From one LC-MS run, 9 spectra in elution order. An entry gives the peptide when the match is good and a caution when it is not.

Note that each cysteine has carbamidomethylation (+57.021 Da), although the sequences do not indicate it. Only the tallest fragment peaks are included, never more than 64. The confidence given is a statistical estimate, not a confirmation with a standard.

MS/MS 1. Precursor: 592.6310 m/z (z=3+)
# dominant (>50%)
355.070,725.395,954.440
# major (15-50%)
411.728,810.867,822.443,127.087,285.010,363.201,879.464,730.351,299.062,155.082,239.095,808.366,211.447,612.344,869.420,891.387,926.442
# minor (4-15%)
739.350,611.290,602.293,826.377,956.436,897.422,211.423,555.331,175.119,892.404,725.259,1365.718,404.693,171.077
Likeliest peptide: RGPNGEAGSAGPP(+15.99)GPP(+15.99)GLR, 70%
Ions assigned: [(127.087, "internal GP-28"), (155.082, "internal GP"), (171.077, "internal P(+15.99)G"), (175.119, "y1"), (363.201, "y7(2+)"), (404.693, "b9-18(2+)"), (411.728, "y8(2+)"), (555.331, "y5"), (611.290, "b6"), (612.344, "y6"), (725.395, "y7"), (739.350, "b8"), (808.366, "b9-18"), (822.443, "y8"), (826.377, "b9"), (869.420, "a10"), (879.464, "y9"), (897.422, "b10"), (926.442, "a11"), (954.440, "b11")]

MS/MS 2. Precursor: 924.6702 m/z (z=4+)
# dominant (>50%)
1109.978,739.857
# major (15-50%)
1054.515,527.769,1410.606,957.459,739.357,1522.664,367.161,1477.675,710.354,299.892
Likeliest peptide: VGDRGPAGPP(+15.99)GGP(+15.99)GDKGDP(+15.99)GEDGQPGPDGPP(+15.99)GPAGTTGQR, 30%
Ions assigned: [(367.161, "internal PGPD"), (527.769, "y11(2+)"), (710.354, "b8"), (739.357, "y16(2+)"), (957.459, "y10"), (1054.515, "y11"), (1109.978, "b24(2+)"), (1477.675, "y16")]

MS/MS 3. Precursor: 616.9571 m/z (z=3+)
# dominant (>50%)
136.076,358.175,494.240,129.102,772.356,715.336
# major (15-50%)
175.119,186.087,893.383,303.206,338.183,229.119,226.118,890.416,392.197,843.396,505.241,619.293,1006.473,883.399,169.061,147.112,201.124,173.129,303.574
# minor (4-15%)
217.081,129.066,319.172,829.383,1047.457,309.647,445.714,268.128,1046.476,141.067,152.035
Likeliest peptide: GPP(+15.99)GPM(+15.99)GPP(+15.99)GLAGPP(+15.99)GESGR, 10%; GPP(+15.99)GP(+15.99)MGPP(+15.99)GLAGPP(+15.99)GESGR, 5%; GPP(+15.99)GPMGP(+15.99)P(+15.99)GLAGPP(+15.99)GESGR, 5%; GP(+15.99)P(+15.99)GPMGPP(+15.99)GLAGPP(+15.99)GESGR, 5%
Ions assigned, assuming the first: [(175.119, "y1"), (226.118, "internal AGP"), (268.128, "b3"), (309.647, "y6(2+)"), (319.172, "y3"), (358.175, "y7(2+)"), (505.241, "y5"), (715.336, "y7"), (772.356, "y8"), (829.383, "b10-64"), (843.396, "y9"), (893.383, "b10"), (1006.473, "b11")]

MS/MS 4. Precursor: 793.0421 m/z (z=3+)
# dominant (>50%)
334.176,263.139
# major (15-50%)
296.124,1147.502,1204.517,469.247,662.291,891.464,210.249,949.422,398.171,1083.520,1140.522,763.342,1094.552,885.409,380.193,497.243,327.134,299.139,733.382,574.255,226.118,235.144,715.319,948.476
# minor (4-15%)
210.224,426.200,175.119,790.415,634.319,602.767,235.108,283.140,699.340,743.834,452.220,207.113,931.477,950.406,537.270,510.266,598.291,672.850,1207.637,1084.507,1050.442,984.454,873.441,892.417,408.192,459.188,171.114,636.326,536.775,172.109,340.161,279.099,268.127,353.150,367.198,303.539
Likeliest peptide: TGPP(+15.99)GPP(+15.99)GVVGPQGPTGETGPM(+15.99)GER, 20%; TGPP(+15.99)GPP(+15.99)GVVGPQGPTGETGP(+15.99)MGER, 10%
Ions assigned, assuming the first: [(175.119, "y1"), (268.127, "internal GPP(+15.99)"), (283.140, "internal GPQ"), (340.161, "internal GPQG"), (367.198, "internal PP(+15.99)GV"), (380.193, "internal PQGP"), (408.192, "b5-18"), (426.200, "b5"), (537.270, "internal P(+15.99)GPP(+15.99)GV"), (574.255, "y11(2+)"), (598.291, "y6-64"), (602.767, "y12(2+)"), (662.291, "y6"), (699.340, "y7-64"), (715.319, "y14(2+)"), (743.834, "y15(2+)"), (763.342, "y7"), (873.441, "b10-18"), (885.409, "y9-64"), (891.464, "b10"), (948.476, "b11"), (1050.442, "y10"), (1140.522, "y12-64"), (1147.502, "y11"), (1204.517, "y12")]

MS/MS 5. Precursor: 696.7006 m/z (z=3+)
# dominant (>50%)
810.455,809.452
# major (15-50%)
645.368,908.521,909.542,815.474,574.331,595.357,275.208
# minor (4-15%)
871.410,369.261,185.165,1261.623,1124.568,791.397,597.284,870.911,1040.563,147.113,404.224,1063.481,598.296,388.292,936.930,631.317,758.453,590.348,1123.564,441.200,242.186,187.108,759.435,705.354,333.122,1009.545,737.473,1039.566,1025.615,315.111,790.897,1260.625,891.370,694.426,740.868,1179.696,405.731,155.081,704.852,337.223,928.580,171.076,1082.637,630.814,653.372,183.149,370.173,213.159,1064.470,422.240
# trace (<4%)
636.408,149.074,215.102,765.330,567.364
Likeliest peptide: GSP(+15.99)GAQGPP(+15.99)GAPGPLGIAGITGAR, 25%; GSPGAQGP(+15.99)P(+15.99)GAPGPLGIAGITGAR, 5%
Ions assigned, assuming the first: [(404.224, "y4"), (574.331, "y6"), (590.348, "y13(2+)"), (645.368, "y7"), (758.453, "y8"), (759.435, "y17(2+)"), (815.474, "y9"), (1025.615, "y11"), (1063.481, "b13"), (1082.637, "y12"), (1179.696, "y13")]

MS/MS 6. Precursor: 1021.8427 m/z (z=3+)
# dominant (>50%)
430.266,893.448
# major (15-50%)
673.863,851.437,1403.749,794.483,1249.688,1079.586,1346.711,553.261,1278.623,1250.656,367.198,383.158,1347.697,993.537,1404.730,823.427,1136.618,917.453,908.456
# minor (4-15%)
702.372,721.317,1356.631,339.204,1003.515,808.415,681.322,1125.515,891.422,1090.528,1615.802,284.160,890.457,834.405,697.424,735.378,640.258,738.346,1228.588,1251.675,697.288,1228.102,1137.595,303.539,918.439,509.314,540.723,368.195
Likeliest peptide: GIP(+15.99)GPVGEQGLP(+15.99)GSP(+15.99)GPDGPP(+15.99)GPMGPPGLP(+15.99)GLK, 35%
Ions assigned: [(284.160, "b3"), (367.198, "internal P(+15.99)GPV"), (383.158, "internal P(+15.99)GPD"), (430.266, "y4"), (553.261, "internal P(+15.99)GPVGE"), (673.863, "y14(2+)"), (697.424, "y7"), (702.372, "y15(2+)"), (794.483, "y8"), (808.415, "y17(2+)"), (823.427, "a9"), (834.405, "b9-17"), (851.437, "b9"), (891.422, "b10-17"), (893.448, "y19(2+)"), (908.456, "b10"), (1003.515, "b11-18"), (1079.586, "y11"), (1136.618, "y12"), (1278.623, "b14"), (1346.711, "y14"), (1403.749, "y15"), (1615.802, "y17")]

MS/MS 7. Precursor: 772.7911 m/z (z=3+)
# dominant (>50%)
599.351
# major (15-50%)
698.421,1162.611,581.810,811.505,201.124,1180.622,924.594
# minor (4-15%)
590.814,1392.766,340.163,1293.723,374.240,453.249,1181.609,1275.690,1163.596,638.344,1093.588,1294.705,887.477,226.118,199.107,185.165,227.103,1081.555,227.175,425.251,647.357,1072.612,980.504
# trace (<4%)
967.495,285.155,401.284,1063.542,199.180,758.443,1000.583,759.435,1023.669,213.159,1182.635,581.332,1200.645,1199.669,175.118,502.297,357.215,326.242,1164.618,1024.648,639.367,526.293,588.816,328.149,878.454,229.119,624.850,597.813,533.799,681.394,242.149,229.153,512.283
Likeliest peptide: VGQLQLSHN(+0.98)LSLVILVPQNLK selected as M+2, 70%; VGQLQLSHNLSLVILVPQNLK selected as M+3, 15%
Ions assigned, assuming the first: [(285.155, "b3"), (326.242, "internal LVI"), (340.163, "internal PQN"), (357.215, "y3-17"), (374.240, "y3"), (453.249, "internal PQNL"), (502.297, "y4"), (526.293, "b5"), (599.351, "y5"), (681.394, "y6-17"), (698.421, "y6"), (811.505, "y7"), (924.594, "y8"), (1023.669, "y9")]

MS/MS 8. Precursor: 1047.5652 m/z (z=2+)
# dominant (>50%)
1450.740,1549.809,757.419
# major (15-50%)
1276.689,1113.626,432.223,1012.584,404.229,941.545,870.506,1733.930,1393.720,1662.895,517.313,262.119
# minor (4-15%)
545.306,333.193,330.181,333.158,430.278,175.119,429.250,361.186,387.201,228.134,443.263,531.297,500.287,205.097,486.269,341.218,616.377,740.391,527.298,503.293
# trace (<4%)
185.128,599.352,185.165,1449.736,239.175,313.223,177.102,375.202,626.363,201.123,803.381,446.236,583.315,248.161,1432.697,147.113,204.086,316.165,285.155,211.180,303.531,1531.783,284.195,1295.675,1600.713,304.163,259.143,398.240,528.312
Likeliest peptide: GFGVAIVGNYTAALPTEAALR selected as M+3, 55%; GFGVAIVGN(+0.98)YTAALPTEAALR selected as M+2, 40%
Ions assigned, assuming the first: [(175.119, "y1"), (177.102, "a2"), (185.128, "internal AI"), (205.097, "b2"), (228.134, "internal GVA"), (262.119, "b3"), (284.195, "internal VAI"), (304.163, "internal FGV"), (333.193, "a4"), (341.218, "internal GVAI"), (361.186, "b4"), (375.202, "internal FGVA"), (404.229, "a5"), (430.278, "y4"), (432.223, "b5"), (517.313, "a6"), (527.298, "b6-18"), (545.306, "b6"), (626.363, "b7-18"), (740.391, "y7-17"), (757.419, "y7"), (870.506, "y8"), (941.545, "y9"), (1012.584, "y10"), (1113.626, "y11"), (1276.689, "y12")]

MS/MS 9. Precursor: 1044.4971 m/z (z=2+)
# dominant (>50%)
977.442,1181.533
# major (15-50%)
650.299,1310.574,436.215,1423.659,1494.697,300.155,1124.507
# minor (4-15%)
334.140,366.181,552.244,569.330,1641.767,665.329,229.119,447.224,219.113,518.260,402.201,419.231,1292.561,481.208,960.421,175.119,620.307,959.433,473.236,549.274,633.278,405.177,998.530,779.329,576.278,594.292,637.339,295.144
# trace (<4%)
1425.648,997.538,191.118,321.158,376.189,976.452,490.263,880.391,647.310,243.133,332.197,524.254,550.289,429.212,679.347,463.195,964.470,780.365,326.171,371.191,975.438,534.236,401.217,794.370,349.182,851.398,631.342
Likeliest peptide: LDAFFALEGFPTEPN(+0.98)SSSR selected as M+2, 90%
Chemical formula: C94H136N22O32
Calculated mass: 2084.9691 Da
Residues whose order the peaks leave open: L1-D2, L7-G9, P11-N15
Ions assigned: [(175.119, "y1"), (229.119, "b2"), (300.155, "b3"), (349.182, "y3"), (419.231, "a4"), (429.212, "b4-18"), (436.215, "y4"), (447.224, "b4"), (576.278, "b5-18"), (594.292, "b5"), (665.329, "b6"), (964.470, "b9"), (975.438, "y9")]

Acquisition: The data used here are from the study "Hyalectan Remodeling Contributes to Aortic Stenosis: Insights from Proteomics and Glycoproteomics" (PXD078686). In terms of species, the sample is from Homo sapiens. Sample conditions: material: aortic valve leaflet; extract: 4 M guanidine hydrochloride extract (core matrisome), deglycosylated. Proteins were digested with trypsin. Fragmentation by HCD; spectra measured on Q Exactive HF.